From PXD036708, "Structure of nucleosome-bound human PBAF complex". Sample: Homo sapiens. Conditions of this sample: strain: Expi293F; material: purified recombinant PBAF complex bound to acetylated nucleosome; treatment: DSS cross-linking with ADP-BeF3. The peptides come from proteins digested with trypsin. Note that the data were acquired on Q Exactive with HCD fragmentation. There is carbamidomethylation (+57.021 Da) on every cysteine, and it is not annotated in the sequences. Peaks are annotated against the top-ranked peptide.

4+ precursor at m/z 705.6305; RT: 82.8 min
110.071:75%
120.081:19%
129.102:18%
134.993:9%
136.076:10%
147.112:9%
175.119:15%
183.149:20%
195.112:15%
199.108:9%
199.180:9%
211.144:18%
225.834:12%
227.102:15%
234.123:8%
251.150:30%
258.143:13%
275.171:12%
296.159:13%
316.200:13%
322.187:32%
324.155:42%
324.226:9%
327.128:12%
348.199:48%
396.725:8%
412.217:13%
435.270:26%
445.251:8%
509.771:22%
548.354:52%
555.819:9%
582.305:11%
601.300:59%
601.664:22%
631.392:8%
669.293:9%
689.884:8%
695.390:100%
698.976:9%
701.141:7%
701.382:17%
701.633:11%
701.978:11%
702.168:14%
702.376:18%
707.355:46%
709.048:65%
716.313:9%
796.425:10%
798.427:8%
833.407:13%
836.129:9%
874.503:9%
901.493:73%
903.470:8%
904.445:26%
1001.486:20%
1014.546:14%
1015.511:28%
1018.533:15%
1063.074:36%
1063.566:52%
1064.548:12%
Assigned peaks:
* 147.11 = y1
* 275.17 = y2
* 1015.51 = y9
* 796.43 = y14²⁺
* 901.49 = y16²⁺
* 1014.55 = y18²⁺
* 1063.07 = y19²⁺
* 709.05 = y19³⁺
* 251.15 = b2
* 322.19 = b3
* 435.27 = b4
* 548.35 = b5
* 695.39 = b6
* 348.20 = b6²⁺
* 396.73 = b7²⁺
* 445.25 = b8²⁺
* 1018.53 = b9
* 509.77 = b9²⁺
* 129.10 = y1-H2O
* 258.14 = y2-NH3
* 631.39 = b6-CH4SO
* 701.38 = precursor-NH3⁴⁺
* 183.15 = PI-CO internal
* 195.11 = PP internal
* 199.11 = PE-CO internal
* 211.14 = PI internal
* 227.10 = PE internal
* 324.16 = PPE internal
* 324.23 = PII internal
* 327.13 = DPN internal
* 110.07 = Imm-H
* 701.63 = precursor-NH3⁴⁺+i
Match: LHALLM[Oxidation]PPEPIIINHVISVDPNDQK
Certainty: firm
Modified residues: oxidation on M6 | Formula: C127H207N33O37S | Monoisotopic mass: 2818.5051 Da | Precursor mass error: -4.3 ppm | Share of listed intensity explained: 63% | Cleavages seen: 12 of 24 | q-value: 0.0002 | Protein: SWI/SNF-related matrix-associated actin-dependent regulator of chromatin subfamily D member 1 (SMARCD1, Q96GM5) | Taxon: Homo sapiens